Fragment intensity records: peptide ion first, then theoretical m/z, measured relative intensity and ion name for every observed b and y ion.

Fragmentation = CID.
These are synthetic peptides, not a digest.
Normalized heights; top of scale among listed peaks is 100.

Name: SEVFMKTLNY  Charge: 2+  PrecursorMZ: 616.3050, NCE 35
182.08 14 y1; 217.08 44 b2; 296.12 29 y2; 316.15 39 b3; 409.21 5 y3;
458.73 4 y7 2+; 463.22 18 b4; 468.75 7 b8 2+; 508.27 21 y8 2+; 510.26 10 y4;
525.77 100 b9 2+; 572.79 2 y9 2+; 594.26 54 b5; 638.35 45 y5; 722.35 10 b6;
769.39 58 y6; 823.40 7 b7; 916.46 96 y7; 936.49 47 b8; 1015.53 48 y8;
1050.53 62 b9

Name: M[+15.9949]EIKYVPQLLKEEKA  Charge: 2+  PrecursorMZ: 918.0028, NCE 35
277.09 4 b2; 347.19 4 y3; 390.17 18 b3; 476.24 5 y4; 518.26 4 b4;
528.31 4 y9 2+; 559.80 2 b9 2+; 604.33 14 y5; 680.39 2 b11 2+; 681.33 12 b5;
717.41 16 y6; 723.42 7 y12 2+; 744.91 7 b12 2+; 780.40 79 b6; 809.43 32 b13 2+;
830.50 5 y7; 844.49 2 y14 2+; 873.48 100 b14 2+; 877.45 12 b7; 1005.51 4 b8;
1055.61 100 y9; 1118.59 5 b9; 1154.68 27 y10; 1231.68 11 b10; 1317.74 30 y11;
1359.77 9 b11; 1445.84 11 y12; 1488.81 4 b12; 1617.86 4 b13

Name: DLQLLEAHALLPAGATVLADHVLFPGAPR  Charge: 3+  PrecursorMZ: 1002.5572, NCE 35
357.18 5 b3; 400.23 2 y4; 470.26 7 b4; 496.26 2 b9 2+; 497.28 64 y5;
554.80 2 y10 2+; 583.34 6 b5; 590.32 4 y11 2+; 609.35 2 b11 2+; 644.35 40 y6;
646.86 12 y12 2+; 693.39 1 b13 2+; 696.39 3 y13 2+; 712.39 9 b6; 721.90 4 b14 2+;
746.92 3 y14 2+; 757.44 63 y7; 782.44 3 y15 2+; 783.42 12 b7; 807.95 3 b16 2+;
810.95 5 y16 2+; 846.47 12 y17 2+; 856.50 28 y8; 857.48 13 b17 2+; 894.99 100 y18 2+;
914.02 2 b18 2+; 920.48 28 b8; 949.54 2 b19 2+; 951.53 42 y19 2+; 991.52 25 b9;
993.56 25 y9; 1008.08 5 y20 2+; 1043.59 45 y21 2+; 1075.58 23 b21 2+; 1104.60 35 b10;
1108.59 27 y10; 1112.12 82 y22 2+; 1125.12 49 b22 2+; 1147.64 41 y23 2+; 1179.63 35 y11;
1181.66 52 b23 2+; 1212.16 38 y24 2+; 1217.69 86 b11; 1255.19 62 b24 2+; 1268.71 22 y25 2+;
1292.71 39 y12; 1325.25 9 y26 2+; 1367.75 15 b27 2+; 1385.78 3 b13; 1391.78 8 y13;
1442.80 3 b14; 1492.83 7 y14; 1513.84 3 b15; 1563.86 1 y15; 1614.89 2 b16;
1620.89 3 y16; 1713.95 2 b17; 1788.98 19 y18; 1827.04 3 b18; 1898.07 3 b19;
1902.06 2 y19

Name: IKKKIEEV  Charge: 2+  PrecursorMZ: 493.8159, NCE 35
242.19 24 b2; 247.13 4 y2; 306.23 2 b5 2+; 370.28 10 b3; 370.76 9 b6 2+;
373.23 5 y6 2+; 435.28 75 b7 2+; 437.27 46 y7 2+; 489.26 1 y4; 611.46 6 b5;
617.35 21 y5; 740.50 17 b6; 745.45 100 y6; 869.55 1 b7; 873.54 7 y7

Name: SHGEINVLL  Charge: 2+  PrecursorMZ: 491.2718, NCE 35
245.19 15 y2; 369.18 32 b7 2+; 425.72 100 b8 2+; 458.30 1 y4; 524.25 2 b5;
638.29 3 b6; 737.36 64 b7; 850.44 21 b8

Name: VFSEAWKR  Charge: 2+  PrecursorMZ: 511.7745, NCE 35
175.12 12 y1; 247.14 18 b2; 280.67 1 y4 2+; 303.21 7 y2; 334.18 7 b3;
345.19 2 y5 2+; 388.71 54 y6 2+; 424.72 4 b7 2+; 462.24 64 y7 2+; 463.22 5 b4;
489.29 26 y3; 534.26 3 b5; 560.33 24 y4; 689.37 12 y5; 720.34 3 b6;
776.40 100 y6; 848.43 3 b7; 923.47 5 y7

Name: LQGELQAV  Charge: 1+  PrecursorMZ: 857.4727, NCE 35
242.15 4 b2; 299.17 4 b3; 317.18 4 y3; 428.21 21 b4; 430.27 7 y4;
541.30 24 b5; 559.31 2 y5; 616.33 15 y6; 669.36 61 b6; 740.39 100 b7;
744.39 2 y7